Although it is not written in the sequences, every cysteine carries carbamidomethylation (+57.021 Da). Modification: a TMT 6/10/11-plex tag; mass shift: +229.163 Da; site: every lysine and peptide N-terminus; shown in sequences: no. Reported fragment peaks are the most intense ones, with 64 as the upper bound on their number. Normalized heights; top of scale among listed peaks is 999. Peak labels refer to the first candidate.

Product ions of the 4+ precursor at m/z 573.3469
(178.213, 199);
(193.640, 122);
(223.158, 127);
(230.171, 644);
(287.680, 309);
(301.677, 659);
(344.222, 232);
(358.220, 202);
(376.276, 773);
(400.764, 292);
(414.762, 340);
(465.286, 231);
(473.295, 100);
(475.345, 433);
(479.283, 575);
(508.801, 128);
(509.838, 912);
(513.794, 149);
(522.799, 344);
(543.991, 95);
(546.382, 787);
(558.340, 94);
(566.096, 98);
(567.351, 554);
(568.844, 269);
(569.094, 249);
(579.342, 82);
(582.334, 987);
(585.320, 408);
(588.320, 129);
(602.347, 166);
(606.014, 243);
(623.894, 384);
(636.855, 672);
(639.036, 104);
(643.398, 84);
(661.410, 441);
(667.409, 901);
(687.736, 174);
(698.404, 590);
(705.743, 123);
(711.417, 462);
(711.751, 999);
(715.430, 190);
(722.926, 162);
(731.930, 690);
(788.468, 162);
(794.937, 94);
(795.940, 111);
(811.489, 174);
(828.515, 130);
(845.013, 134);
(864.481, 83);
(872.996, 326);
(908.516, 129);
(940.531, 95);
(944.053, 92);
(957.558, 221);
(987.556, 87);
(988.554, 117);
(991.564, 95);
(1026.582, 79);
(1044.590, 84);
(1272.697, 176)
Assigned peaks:
- y1 +K, 376.276
- y2 +V, 475.345
- y3 +A, 546.382
- y4 +D, 661.410
- y5(2+) +K, 509.838
- y6(2+) +D, 567.351
- y7(2+) +L, 623.894
- y8(2+) +S, 667.409
- y9(2+) +E, 731.930
- y10(2+) +L, 788.468
- y11(2+) +L, 845.013
- b1(2+) +R, 193.640
- b3 +SE, 602.347
- b3(2+), 301.677
- b4 +L, 715.430
- b4(2+), 358.220
- b5 +L, 828.515
- b5(2+), 414.762
- b6 +E, 957.558
- b6(2+), 479.283
- b7 +S, 1044.590
- b7(2+), 522.799
- b8(2+) +L, 579.342
- b9 +D, 1272.697
- b9(2+), 636.855
- b10(3+) +K, 543.991
- b11(2+) +D, 872.996
- b11(3+), 582.334
- b12(2+) +A, 908.516
- b12(3+), 606.014
- b13(3+) +V, 639.036
- y4-H2O, 643.398
- y6-H2O(2+), 558.340
- y9-H2O(2+), 722.926
- y13-H2O(2+), 944.053
- b3-NH3, 585.320
- b4-NH3, 698.404
- b5-NH3, 811.489
- b6-NH3, 940.531
- b7-H2O, 1026.582
- b7-H2O(2+), 513.794
- b11-NH3(2+), 864.481
- p-H2O(4+), 568.844
- p-NH3(4+), 569.094
- int DK, 473.295
- int DKD, 588.320
- tag ion, 230.171
First choice: RSELLESLDKDAVK
Match probability: 0.99
Mass error: +3.2 ppm | Share of listed intensity explained: 80% | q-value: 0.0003 | From protein: Pregnancy zone protein-like (PZP, A0ABI7YCX2) | Location: 1171-1184 | Taxon: Felis catus | Measured neutral mass: 2289.358 Da

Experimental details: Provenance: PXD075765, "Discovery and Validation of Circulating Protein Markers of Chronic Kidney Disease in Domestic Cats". Origin (species): Felis catus. Automated serum protein digestion on a liquid handler; nano RP-LC (C18, 50 cm, 180 min) on Orbitrap Fusion Lumos, positive DDA with HCD; cohort 2 used Vanquish Neo and FAIMS Pro (CV -45/-60/-75 V). The digestion used trypsin. Measurements were performed with Orbitrap Fusion Lumos as the instrument.